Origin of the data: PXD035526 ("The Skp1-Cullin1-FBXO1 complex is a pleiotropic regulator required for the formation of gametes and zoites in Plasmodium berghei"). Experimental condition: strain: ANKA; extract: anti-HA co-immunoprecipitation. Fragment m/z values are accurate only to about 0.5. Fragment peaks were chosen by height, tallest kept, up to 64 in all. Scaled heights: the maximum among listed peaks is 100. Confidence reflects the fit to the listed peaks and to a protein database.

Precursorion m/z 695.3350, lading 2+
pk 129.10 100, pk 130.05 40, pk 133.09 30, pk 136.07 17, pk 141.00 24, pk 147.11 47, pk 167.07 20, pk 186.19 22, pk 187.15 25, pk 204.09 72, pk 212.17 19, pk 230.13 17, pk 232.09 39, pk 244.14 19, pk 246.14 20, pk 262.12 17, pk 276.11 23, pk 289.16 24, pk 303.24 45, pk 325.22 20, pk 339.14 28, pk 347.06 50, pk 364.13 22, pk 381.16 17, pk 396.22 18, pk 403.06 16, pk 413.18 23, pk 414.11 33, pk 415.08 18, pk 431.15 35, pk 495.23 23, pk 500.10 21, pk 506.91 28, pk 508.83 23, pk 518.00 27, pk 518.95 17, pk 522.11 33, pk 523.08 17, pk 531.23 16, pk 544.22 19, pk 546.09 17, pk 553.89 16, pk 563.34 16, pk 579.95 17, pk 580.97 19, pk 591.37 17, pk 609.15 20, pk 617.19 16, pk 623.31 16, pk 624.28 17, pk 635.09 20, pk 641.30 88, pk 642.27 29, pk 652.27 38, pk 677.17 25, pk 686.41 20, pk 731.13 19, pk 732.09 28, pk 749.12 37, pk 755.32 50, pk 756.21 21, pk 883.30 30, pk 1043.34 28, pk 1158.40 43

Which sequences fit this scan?
- C[+57.0215]ADC[+57.0215]KNPIQGVK (99%)

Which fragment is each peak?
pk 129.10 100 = y_1-H2O, pk 130.05 40 = ?, pk 133.09 30 = a_1, pk 136.07 17 = ?, pk 141.00 24 = ?, pk 147.11 47 = y_1, pk 167.07 20 = ?, pk 186.19 22 = ?, pk 187.15 25 = ?, pk 204.09 72 = a_2, pk 212.17 19 = ?, pk 230.13 17 = ?, pk 232.09 39 = b_2, pk 244.14 19 = ?, pk 246.14 20 = y_2, pk 262.12 17 = ?, pk 276.11 23 = ?, pk 289.16 24 = ?, pk 303.24 45 = y_3, pk 325.22 20 = ?, pk 339.14 28 = ?, pk 347.06 50 = b_3, pk 364.13 22 = ?, pk 381.16 17 = ?, pk 396.22 18 = ?, pk 403.06 16 = ?, pk 413.18 23 = y_4-H2O, pk 414.11 33 = ?, pk 415.08 18 = ?, pk 431.15 35 = y_4, pk 495.23 23 = ?, pk 500.10 21 = ?, pk 506.91 28 = b_4, pk 508.83 23 = ?, pk 518.00 27 = ?, pk 518.95 17 = ?, pk 522.11 33 = y_9(2+), pk 523.08 17 = ?, pk 531.23 16 = ?, pk 544.22 19 = y_5, pk 546.09 17 = ?, pk 553.89 16 = ?, pk 563.34 16 = ?, pk 579.95 17 = y_10(2+), pk 580.97 19 = ?, pk 591.37 17 = ?, pk 609.15 20 = ?, pk 617.19 16 = b_5-H2O, pk 623.31 16 = ?, pk 624.28 17 = y_6-NH3, pk 635.09 20 = b_5, pk 641.30 88 = y_6, pk 642.27 29 = y_6 isotope, pk 652.27 38 = ?, pk 677.17 25 = ?, pk 686.41 20 = p-H2O(2+), pk 731.13 19 = b_6-H2O, pk 732.09 28 = b_6-NH3, pk 749.12 37 = b_6, pk 755.32 50 = y_7, pk 756.21 21 = y_7 isotope, pk 883.30 30 = y_8, pk 1043.34 28 = y_9, pk 1158.40 43 = y_10

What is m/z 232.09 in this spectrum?
The identity of the m/z 232.09 peak is b_2: the first 2 residues (CA), charge 1+.

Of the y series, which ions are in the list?
y1, y2, y3, y4, y5, y6, y7, y8, y9 and y10.